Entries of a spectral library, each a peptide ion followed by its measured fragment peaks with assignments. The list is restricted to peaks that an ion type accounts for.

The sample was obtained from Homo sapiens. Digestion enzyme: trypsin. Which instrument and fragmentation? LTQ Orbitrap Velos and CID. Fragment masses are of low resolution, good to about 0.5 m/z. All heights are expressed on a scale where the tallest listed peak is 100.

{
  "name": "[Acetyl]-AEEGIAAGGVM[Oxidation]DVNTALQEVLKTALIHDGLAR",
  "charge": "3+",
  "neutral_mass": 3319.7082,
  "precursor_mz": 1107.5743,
  "peaks": [[372.1,5,"b3+"],[411.2,3,"b4-H2O+"],[416.4,7,"y4+"],[429.2,27,"b4+"],[430.2,5,"b4+ isotope"],[542.2,19,"b5+"],[543.1,4,"b5+ isotope"],[595.3,4,"b6-H2O+"],[613.3,13,"b6+"],[668.4,3,"y6+"],[684.3,4,"b7+"],[741.3,3,"b8+"],[781.5,4,"y7+"],[798.5,3,"b9+"],[1032.3,15,"y19++"],[1070.0,9,"y31+++"],[1262.5,14,"y23++"],[1291.0,28,"y24++"],[1319.5,100,"y25++"]]
}
How sure: 0.99

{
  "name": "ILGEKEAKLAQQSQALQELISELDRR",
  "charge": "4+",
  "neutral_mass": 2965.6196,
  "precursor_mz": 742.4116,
  "peaks": [[331.3,6,"y2+"],[786.3,10,"y13++"],[809.7,9,"y21+++"],[829.8,46,"y14++"],[852.4,31,"y22+++"],[855.5,9,"b16++"],[869.4,4,"b8+"],[893.7,20,"y15++"],[914.6,100,"y24+++"],[952.2,14,"y25+++"],[957.7,8,"y16++"],[993.2,22,"y17++"],[1049.9,12,"y18++"],[1053.7,3,"b10+"],[1149.3,4,"y20++"],[1318.7,8,"b24++"]]
}
How sure: 0.99